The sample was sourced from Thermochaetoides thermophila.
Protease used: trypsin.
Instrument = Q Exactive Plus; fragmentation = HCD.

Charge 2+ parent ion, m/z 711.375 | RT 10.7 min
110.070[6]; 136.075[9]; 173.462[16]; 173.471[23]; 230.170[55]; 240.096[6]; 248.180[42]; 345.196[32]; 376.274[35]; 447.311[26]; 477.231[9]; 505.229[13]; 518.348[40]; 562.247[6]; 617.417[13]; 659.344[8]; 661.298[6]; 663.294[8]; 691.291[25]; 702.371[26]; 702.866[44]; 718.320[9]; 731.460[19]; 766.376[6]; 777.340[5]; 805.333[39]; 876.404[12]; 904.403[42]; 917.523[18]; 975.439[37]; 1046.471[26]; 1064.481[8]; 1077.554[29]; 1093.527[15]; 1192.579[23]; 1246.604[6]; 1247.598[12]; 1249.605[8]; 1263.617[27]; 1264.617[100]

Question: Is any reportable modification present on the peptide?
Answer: Yes, record a TMT 6/10/11-plex tag on the N-terminus, carbamidomethylation on C2 and a TMT 6/10/11-plex tag on K9.

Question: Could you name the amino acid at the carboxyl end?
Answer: Lysine (K).

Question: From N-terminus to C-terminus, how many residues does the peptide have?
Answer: It has 9 residues.

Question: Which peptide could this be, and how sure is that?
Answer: [+229.1629]-DC[+57.0215]GENVAAK[+229.1629]
ID confidence: confident, 99%

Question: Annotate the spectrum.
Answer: {"376.274": "y1", "447.311": "y2", "518.348": "y3", "617.417": "y4", "731.460": "y5", "917.523": "y7", "1077.554": "y8", "345.196": "b1", "505.229": "b2", "562.247": "b3", "691.291": "b4", "805.333": "b5", "904.403": "b6", "975.439": "b7", "1046.471": "b8", "477.231": "a2", "663.294": "a4", "777.340": "a5", "876.404": "a6", "702.371": "precursor-H2O++", "702.866": "precursor-NH3++", "230.170": "whole tag"}

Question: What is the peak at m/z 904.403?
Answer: Ion: b6. m/z: 904.403. Corresponds to the first 6 residues (DCGENV), charge 1+.

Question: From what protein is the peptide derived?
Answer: Putative GTPase-activating protein (CTHT_0009520, G0S0C4, Chaetomium thermophilum), residues 121 to 129.